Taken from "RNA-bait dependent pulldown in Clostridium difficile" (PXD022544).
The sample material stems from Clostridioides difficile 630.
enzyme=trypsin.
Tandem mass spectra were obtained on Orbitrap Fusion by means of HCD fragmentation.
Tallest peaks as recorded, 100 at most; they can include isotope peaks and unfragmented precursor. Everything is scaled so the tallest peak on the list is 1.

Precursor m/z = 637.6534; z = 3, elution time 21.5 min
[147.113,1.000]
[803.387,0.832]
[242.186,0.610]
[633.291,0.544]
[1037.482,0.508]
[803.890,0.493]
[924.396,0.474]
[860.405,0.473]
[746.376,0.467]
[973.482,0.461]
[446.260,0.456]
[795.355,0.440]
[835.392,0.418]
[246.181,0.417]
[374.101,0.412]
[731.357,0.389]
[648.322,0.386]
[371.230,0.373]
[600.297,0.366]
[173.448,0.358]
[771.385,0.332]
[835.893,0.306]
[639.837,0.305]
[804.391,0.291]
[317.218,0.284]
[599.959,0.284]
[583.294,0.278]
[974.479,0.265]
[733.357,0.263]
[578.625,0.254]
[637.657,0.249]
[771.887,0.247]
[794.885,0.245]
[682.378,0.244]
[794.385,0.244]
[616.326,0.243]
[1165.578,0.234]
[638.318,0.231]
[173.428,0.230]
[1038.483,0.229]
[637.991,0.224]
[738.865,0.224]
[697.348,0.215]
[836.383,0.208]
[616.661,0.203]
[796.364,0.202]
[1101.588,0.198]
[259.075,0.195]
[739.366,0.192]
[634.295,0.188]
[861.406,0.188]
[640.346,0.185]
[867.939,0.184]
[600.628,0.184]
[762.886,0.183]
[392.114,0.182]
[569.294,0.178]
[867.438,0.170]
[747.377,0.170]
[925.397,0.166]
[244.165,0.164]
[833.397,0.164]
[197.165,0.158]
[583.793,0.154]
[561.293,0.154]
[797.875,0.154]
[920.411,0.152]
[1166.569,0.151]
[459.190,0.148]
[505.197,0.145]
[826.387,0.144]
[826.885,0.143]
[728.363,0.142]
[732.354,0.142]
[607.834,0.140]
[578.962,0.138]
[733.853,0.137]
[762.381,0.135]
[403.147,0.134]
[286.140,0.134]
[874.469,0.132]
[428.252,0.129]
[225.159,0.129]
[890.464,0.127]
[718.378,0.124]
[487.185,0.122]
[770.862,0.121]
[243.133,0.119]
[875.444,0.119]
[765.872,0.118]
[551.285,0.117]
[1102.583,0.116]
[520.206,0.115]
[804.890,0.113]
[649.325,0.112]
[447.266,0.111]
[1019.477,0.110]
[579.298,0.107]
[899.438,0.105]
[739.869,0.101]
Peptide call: LKEM[+15.9949]DIKLEM[+15.9949]SDEAVK
Reliability: 0.99
Modifications: oxidation on M4 and oxidation on M10 | Elemental formula: C80H139N19O30S2 | Calculated mass: 1909.9377 Da | Precursor error: +0.4 ppm | Intensity explained: 77% | Backbone bonds with an ion: 15 of 15 | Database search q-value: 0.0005 | Source protein: Class III stress response-related ATPase, AAA+ superfamily (clpC, Q18CA9)
Annotation: 147.113 -> y1; 225.159 -> b2-NH3; 242.186 -> b2; 243.133 -> internal LE; 246.181 -> y2; 317.218 -> y3; 371.230 -> b3; 374.101 -> internal EM[+15.9949]D-H2O; 392.114 -> internal EM[+15.9949]D; 403.147 -> internal SDEA; 428.252 -> y4-H2O; 446.260 -> y4; 447.266 -> y4 13C; 505.197 -> internal EM[+15.9949]DI; 520.206 -> internal KEM[+15.9949]D; 561.293 -> y5; 569.294 -> b5-CH4SO; 583.294 -> y10²⁺; 583.793 -> y10²⁺ 13C; 599.959 -> y15³⁺; 600.297 -> y15³⁺ 13C; 600.628 -> y15³⁺ 13C2; 607.834 -> y11-CH4SO²⁺; 633.291 -> b5; 634.295 -> b5 13C; 637.657 -> precursor³⁺; 637.991 -> precursor³⁺ 13C; 639.837 -> y11²⁺; 648.322 -> y6; 649.325 -> y6 13C; 682.378 -> b6-CH4SO; 697.348 -> y12²⁺; 718.378 -> a6; 728.363 -> b6-H2O; 731.357 -> y7-CH4SO; 732.354 -> y7-CH4SO 13C; 733.357 -> b12²⁺; 733.853 -> b12²⁺ 13C; 738.865 -> y13-CH4SO²⁺; 739.366 -> y13-CH4SO²⁺ 13C; 739.869 -> y13-CH4SO²⁺ 13C2; 746.376 -> b6; 747.377 -> b6 13C; 770.862 -> y13²⁺; 795.355 -> y7; 796.364 -> y7 13C; 797.875 -> b13²⁺; 803.387 -> y14-CH4SO²⁺; 803.890 -> y14-CH4SO²⁺ 13C; 804.391 -> y14-CH4SO²⁺ 13C2; 804.890 -> y14-CH4SO²⁺ 13C3; 826.387 -> y14-H2O²⁺; 826.885 -> y14-H2O²⁺ 13C; 833.397 -> b14²⁺; 835.392 -> y14²⁺; 835.893 -> y14²⁺ 13C; 860.405 -> y8-CH4SO; 861.406 -> y8-CH4SO 13C; 867.438 -> y15-CH4SO²⁺; 867.939 -> y15-CH4SO²⁺ 13C; 874.469 -> b7; 899.438 -> y15²⁺; 924.396 -> y8; 925.397 -> y8 13C; 973.482 -> y9-CH4SO; 974.479 -> y9-CH4SO 13C; 1019.477 -> y9-H2O; 1037.482 -> y9; 1038.483 -> y9 13C; 1165.578 -> y10